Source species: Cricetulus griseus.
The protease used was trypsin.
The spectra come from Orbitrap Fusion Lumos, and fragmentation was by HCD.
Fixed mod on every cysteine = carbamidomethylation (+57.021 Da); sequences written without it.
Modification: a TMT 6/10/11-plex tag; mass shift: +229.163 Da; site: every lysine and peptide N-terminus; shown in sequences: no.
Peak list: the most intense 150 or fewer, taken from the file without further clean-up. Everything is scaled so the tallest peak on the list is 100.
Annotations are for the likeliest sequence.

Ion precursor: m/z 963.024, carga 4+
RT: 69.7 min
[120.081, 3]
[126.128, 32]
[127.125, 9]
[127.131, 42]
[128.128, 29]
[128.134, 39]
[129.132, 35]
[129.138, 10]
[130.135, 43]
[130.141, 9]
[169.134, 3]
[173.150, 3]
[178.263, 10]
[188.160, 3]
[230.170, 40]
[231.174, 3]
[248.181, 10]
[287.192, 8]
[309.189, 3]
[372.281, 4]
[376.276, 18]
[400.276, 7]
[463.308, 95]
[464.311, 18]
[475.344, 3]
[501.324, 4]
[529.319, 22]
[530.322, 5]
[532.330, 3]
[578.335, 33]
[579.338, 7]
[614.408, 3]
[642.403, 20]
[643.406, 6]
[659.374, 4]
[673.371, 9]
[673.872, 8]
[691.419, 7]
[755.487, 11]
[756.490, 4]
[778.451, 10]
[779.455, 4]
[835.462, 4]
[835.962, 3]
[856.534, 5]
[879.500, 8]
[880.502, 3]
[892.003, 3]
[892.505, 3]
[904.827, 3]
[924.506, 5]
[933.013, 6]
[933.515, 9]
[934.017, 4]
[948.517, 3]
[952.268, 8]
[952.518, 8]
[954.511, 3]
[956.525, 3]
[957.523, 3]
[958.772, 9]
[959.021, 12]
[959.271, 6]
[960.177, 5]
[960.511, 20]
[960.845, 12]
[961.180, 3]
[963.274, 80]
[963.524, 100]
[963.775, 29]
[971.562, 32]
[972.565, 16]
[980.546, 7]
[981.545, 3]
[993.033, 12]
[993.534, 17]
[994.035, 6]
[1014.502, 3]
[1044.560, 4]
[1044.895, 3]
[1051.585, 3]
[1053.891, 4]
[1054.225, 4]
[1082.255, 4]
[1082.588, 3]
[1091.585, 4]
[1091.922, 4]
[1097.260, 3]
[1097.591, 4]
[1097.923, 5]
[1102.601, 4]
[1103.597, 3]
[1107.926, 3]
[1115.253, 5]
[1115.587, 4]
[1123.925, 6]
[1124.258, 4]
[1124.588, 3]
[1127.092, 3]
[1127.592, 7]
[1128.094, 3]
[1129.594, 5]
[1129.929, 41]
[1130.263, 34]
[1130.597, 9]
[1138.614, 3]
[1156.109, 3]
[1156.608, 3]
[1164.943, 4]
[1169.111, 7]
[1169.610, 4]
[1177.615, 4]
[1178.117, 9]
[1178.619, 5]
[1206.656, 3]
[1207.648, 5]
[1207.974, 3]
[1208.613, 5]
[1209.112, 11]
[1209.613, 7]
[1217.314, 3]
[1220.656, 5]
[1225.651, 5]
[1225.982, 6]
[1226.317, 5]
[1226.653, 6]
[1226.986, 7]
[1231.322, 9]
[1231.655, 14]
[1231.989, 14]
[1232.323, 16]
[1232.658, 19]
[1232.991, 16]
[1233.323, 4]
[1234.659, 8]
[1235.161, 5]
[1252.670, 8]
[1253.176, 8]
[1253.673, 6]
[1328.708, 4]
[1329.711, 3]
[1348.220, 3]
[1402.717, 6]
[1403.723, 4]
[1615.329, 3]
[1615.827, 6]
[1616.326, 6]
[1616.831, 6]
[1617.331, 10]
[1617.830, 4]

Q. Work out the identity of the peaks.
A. 376.276 -> y1; 463.308 -> y2; 578.335 -> y3; 691.419 -> y4; 778.451 -> y5; 879.500 -> y6; 980.546 -> y7; 1051.585 -> y8; 1138.614 -> y9; 1252.670 -> y10; 933.013 -> y15++; 960.177 -> y24+++; 287.192 -> b1; 400.276 -> b2; 529.319 -> b3; 642.403 -> b4; 755.487 -> b5; 856.534 -> b6; 971.562 -> b7; 1102.601 -> b8; 673.371 -> b10++; 835.462 -> b13++; 892.003 -> b14++; 993.033 -> b16++; 1129.594 -> b29+++; 1234.659 -> y10-H2O; 924.506 -> y15-NH3++; 1328.708 -> b10-NH3; 1127.092 -> b18-NH3++; 1177.615 -> b19-NH3++; 372.281 -> a2; 501.324 -> a3; 614.408 -> a4; 958.772 -> prec-NH3++++; 230.170 -> whole tag; 126.128 -> tag reporter; 127.125 -> tag reporter; 127.131 -> tag reporter; 128.128 -> tag reporter; 128.134 -> tag reporter; 129.132 -> tag reporter; 129.138 -> tag reporter; 130.135 -> tag reporter; 130.141 -> tag reporter; 231.174 -> whole tag M+1; 464.311 -> y2 M+1; 530.322 -> b3 M+1; 579.338 -> y3 M+1; 643.406 -> b4 M+1; 673.872 -> b10++ M+1; 756.490 -> b5 M+1; 779.455 -> y5 M+1; 835.962 -> b13++ M+1; 880.502 -> y6 M+1; 892.505 -> b14++ M+1; 933.515 -> y15++ M+1; 934.017 -> y15++ M+2; 959.021 -> prec-NH3++++ M+1; 959.271 -> prec-NH3++++ M+2; 972.565 -> b7 M+1; 981.545 -> y7 M+1; 993.534 -> b16++ M+1; 994.035 -> b16++ M+2; 1103.597 -> b8 M+1; 1127.592 -> b18-NH3++ M+1; 1128.094 -> b18-NH3++ M+2; 1178.117 -> b19-NH3++ M+1; 1178.619 -> b19-NH3++ M+2; 1253.673 -> y10 M+1; 1329.711 -> b10-NH3 M+1

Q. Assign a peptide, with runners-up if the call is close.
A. GLEILTDMSRPVQLSDRETLLNSATTSLN[Deamidated]SK
Estimated confidence: very high, 99%

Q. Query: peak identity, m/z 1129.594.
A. The peak at m/z 1129.594 comes from b29+++, that is, the first 29 residues (GLEILTDMSRPVQLSDRETLLNSATTSLN), charge 3+.

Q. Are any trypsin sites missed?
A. 1; cleavage was missed after R17.

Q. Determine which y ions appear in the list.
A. y1, y2, y3, y4, y5, y6, y7, y8, y9, y10, y15 and y24.

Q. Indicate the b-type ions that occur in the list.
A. b1, b2, b3, b4, b5, b6, b7, b8, b10, b13, b14, b16 and b29.